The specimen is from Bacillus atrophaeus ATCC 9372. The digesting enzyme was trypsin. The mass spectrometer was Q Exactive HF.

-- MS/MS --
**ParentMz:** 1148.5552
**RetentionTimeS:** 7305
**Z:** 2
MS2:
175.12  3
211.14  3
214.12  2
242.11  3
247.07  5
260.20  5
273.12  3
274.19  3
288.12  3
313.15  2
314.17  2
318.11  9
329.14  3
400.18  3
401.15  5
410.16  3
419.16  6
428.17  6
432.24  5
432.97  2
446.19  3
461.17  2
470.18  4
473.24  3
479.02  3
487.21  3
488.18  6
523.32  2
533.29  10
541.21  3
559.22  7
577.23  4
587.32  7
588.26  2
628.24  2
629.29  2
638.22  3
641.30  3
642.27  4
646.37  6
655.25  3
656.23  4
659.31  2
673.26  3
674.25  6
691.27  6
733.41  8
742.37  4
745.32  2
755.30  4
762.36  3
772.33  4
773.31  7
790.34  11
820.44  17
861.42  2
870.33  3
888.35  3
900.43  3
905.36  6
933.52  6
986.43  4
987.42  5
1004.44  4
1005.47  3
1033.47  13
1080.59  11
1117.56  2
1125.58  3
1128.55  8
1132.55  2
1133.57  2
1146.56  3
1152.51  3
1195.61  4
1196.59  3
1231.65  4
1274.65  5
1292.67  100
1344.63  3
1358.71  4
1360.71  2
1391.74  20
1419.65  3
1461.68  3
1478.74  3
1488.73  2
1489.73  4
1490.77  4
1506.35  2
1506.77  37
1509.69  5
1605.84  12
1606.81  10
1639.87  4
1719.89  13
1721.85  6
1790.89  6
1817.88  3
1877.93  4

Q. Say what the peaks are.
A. 260.20 = y2, 432.24 = y4, 533.29 = y5, 646.37 = y6, 733.41 = y7, 820.44 = y8, 933.52 = y9, 1080.59 = y10, 1195.61 = y11, 1292.67 = y12, 1391.74 = y13, 1506.77 = y14, 1605.84 = y15, 1719.89 = y16, 1790.89 = y17, 1877.93 = y18, 247.07 = b2, 318.11 = b3, 419.16 = b4, 577.23 = b6, 691.27 = b7, 790.34 = b8, 905.36 = b9, 1004.44 = b10, 1274.65 = y12-H2O, 1488.73 = y14-H2O, 1489.73 = y14-NH3, 401.15 = b4-H2O, 488.18 = b5-H2O, 559.22 = b6-H2O, 673.26 = b7-H2O, 674.25 = b7-NH3, 772.33 = b8-H2O, 773.31 = b8-NH3, 888.35 = b9-NH3, 986.43 = b10-H2O, 987.42 = b10-NH3, 214.12 = int NV, 273.12 = int SAN, 288.12 = int DAT, 329.14 = int NVD, 400.18 = int ANVD, 473.24 = int PDFL

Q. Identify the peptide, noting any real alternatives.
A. MDATSANVDVPDFLSSLTGDIK
Conf.: near certain